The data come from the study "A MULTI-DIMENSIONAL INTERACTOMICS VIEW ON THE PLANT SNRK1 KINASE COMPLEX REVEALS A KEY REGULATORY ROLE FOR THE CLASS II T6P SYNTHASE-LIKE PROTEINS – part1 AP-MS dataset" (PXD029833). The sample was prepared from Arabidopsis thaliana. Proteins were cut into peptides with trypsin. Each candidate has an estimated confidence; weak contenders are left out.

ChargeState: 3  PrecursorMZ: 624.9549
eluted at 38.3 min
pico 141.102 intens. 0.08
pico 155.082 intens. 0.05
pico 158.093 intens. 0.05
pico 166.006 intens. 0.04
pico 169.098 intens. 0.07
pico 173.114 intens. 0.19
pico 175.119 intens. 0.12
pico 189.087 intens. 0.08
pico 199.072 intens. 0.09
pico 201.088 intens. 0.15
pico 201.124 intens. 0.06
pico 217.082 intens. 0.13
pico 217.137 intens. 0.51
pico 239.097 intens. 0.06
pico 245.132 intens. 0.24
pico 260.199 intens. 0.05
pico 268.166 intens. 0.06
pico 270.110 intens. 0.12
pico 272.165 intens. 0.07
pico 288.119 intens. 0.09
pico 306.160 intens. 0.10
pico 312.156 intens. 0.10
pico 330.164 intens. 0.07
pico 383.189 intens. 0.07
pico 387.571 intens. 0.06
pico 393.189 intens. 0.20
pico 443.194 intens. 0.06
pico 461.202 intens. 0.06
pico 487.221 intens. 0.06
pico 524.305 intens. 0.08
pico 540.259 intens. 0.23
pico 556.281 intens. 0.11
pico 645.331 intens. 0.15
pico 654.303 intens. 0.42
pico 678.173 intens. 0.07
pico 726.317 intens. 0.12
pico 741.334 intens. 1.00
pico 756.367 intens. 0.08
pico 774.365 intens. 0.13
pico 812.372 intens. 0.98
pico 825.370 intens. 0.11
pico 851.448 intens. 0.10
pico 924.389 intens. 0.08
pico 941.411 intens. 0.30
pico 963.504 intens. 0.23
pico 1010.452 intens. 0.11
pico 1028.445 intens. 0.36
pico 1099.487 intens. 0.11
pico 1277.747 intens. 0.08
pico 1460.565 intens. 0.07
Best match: MLESLAEASEASNFSMR
Probability: 99%
Also possible: none in contention
Elemental formula: C77H125N21O29S2
Theoretical neutral mass: 1871.8393 Da
Error: +1.9 ppm
Share of listed intensity explained: 79%
Backbone bonds with an ion: 13 of 16
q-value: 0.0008
Fragment annotation: 175.119 y(1), 306.160 y(2), 393.189 y(3), 540.259 y(4), 654.303 y(5), 741.334 y(6), 812.372 y(7), 941.411 y(8), 1028.445 y(9), 1099.487 y(10), 245.132 b(2), 461.202 b(4), 645.331 b(6), 774.365 b(7), 158.093 y(1)-NH3, 924.389 y(8)-NH3, 1010.452 y(9)-H2O, 443.194 b(4)-H2O, 556.281 b(5)-H2O, 756.367 b(7)-H2O, 217.137 a(2), 189.087 internal ES-CO, 199.072 internal ES-H2O, 201.088 internal AE, 201.124 internal SL, 217.082 internal ES, 270.110 internal EAS-H2O, 288.119 internal EAS, 312.156 internal LES-H2O, 330.164 internal LES